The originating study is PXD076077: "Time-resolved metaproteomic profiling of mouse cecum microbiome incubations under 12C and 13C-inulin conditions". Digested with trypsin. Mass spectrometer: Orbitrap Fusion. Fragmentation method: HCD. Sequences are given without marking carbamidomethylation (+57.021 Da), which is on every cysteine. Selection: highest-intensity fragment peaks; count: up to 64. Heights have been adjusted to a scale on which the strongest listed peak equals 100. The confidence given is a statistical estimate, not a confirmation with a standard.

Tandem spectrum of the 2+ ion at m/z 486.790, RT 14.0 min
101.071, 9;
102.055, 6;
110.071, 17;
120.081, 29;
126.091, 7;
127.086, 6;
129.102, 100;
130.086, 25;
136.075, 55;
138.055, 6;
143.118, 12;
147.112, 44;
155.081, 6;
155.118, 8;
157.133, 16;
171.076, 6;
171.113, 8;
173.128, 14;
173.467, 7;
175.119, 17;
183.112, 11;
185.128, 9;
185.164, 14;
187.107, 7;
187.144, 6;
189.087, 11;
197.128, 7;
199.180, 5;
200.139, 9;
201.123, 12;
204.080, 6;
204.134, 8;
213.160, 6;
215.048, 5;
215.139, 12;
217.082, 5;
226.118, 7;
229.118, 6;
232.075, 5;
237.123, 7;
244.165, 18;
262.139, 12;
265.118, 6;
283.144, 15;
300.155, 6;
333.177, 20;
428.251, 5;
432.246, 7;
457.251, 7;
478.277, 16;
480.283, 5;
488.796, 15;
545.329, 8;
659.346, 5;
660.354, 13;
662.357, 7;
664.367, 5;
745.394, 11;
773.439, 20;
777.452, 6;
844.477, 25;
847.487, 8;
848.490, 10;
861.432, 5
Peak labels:
  147.112 y1 +K
  262.139 y2 +D
  333.177 y3 +A
  432.246 y4 +V
  545.329 y5 +L
  660.354 y6 +D
  773.439 y7 +I
  844.477 y8 +A
  200.139 b2 +KA
  428.251 b4 +ID
  129.102 y1-H2O
  130.086 y1-NH3
  183.112 b2-NH3
  478.277 p-NH3++
  300.155 int AID
Ranking:
  KAIDLVADK [0.99]
PTMs: none
Chemical formula: C43H77N11O14
Bond coverage: 8 of 8
Measured neutral mass: 971.565 Da
Residues whose order the peaks leave open: none